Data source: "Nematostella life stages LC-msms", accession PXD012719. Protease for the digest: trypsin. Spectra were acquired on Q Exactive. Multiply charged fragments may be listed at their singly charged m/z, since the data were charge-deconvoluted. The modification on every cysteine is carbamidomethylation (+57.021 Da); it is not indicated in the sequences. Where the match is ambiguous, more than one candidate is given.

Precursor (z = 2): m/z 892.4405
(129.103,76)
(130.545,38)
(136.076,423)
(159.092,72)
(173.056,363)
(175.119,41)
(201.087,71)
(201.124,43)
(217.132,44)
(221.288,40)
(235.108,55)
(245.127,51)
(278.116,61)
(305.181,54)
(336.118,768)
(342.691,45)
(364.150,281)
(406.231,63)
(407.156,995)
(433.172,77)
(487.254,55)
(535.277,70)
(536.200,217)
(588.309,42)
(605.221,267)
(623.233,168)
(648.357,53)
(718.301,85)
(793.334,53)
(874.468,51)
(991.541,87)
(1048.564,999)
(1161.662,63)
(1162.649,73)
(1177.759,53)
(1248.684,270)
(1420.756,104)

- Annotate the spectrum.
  [(305.181, "y3"), (406.231, "y4"), (535.277, "y5"), (648.357, "y6"), (991.541, "y9"), (1048.564, "y10"), (1161.662, "y11"), (1248.684, "y12"), (173.056, "b1"), (336.118, "b2"), (407.156, "b3"), (536.200, "b4"), (623.233, "b5"), (793.334, "b7"), (129.103, "y1-H2O"), (201.124, "y2-NH3"), (874.468, "y8-H2O"), (605.221, "b5-H2O"), (718.301, "b6-H2O"), (201.087, "int. AE"), (217.132, "int. PF-CO"), (235.108, "int. YA"), (245.127, "int. PF"), (364.150, "int. YAE"), (487.254, "int. PFLE"), (136.076, "immonium Y")]

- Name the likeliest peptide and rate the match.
  [Carbamyl]-EYAESLGVPFLETSAK
Assignment confidence: 90%

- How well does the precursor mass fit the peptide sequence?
  Since the calculated m/z is 892.4411, the error works out to -0.6 ppm.

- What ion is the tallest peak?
  m/z: 1048.564 | Ion: y10 | Description: the last 10 residues (GVPFLETSAK), charge 1+